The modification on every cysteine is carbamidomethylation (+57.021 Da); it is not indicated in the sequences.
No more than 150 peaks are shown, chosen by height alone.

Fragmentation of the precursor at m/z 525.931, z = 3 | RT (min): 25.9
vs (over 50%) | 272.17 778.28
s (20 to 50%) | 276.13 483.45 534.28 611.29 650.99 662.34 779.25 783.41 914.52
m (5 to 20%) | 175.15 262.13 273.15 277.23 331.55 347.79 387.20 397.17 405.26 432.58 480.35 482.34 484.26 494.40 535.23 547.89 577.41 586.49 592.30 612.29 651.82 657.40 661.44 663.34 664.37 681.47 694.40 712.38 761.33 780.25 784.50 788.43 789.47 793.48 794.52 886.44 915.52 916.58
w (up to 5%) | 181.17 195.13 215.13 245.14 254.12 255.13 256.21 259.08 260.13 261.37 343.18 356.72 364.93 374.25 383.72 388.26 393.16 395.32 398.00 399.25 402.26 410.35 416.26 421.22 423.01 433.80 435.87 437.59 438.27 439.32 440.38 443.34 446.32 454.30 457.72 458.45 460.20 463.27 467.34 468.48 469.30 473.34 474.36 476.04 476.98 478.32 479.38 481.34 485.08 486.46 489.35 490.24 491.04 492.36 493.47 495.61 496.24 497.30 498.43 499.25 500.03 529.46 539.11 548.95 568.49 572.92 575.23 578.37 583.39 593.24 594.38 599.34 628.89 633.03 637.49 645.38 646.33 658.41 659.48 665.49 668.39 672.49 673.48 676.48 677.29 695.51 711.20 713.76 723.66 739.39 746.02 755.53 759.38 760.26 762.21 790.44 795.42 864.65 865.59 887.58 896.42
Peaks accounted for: [(175.15, "y1 +R"), (276.13, "y2 +T"), (405.26, "y3 +E"), (534.28, "y4 +E"), (662.34, "y5 +K"), (793.48, "y6 +M"), (397.17, "y6(2+)"), (483.45, "y8(2+) +TA"), (256.21, "b2 +RV"), (482.34, "b4 +PE"), (611.29, "b5 +E"), (712.38, "b6 +T"), (783.41, "b7 +A"), (914.52, "b8 +M"), (650.99, "b11(2+) +KEE"), (387.20, "y3-H2O"), (694.40, "b6-H2O"), (347.79, "b6-H2O(2+)"), (577.41, "b10-H2O(2+)"), (388.26, "y3-H2O+i"), (535.23, "y4+i"), (663.34, "y5+i"), (695.51, "b6-H2O+i"), (784.50, "b7+i"), (794.52, "y6+i"), (915.52, "b8+i")]
Candidate: RVPEETAMKEETR
Posterior probability: 0.99
Chemical formula: C64H110N20O24S
Bonds covered: 10 of 12
Taxon: Trypanosoma cruzi
Order taken from the database: R1-V2, P3-E4

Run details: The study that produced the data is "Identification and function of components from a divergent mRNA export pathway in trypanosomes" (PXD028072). The material is from Trypanosoma cruzi Dm28c. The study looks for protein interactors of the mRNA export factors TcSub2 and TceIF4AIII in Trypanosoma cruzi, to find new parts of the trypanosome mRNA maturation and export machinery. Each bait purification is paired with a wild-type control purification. Affinity-purified proteins were run into 4–12% NuPAGE gel, silver-stained, excised and digested in-gel with trypsin; peptides were analysed by nano LC-MS/MS on C18 with an Orbitrap (data-dependent CID). Sample details: strain: Dm28c; genotype: wild type. Peptides were generated by digestion with trypsin. Acquisition was done on LTQ Orbitrap XL ETD. Fragment masses are of low resolution, good to about 0.5 m/z.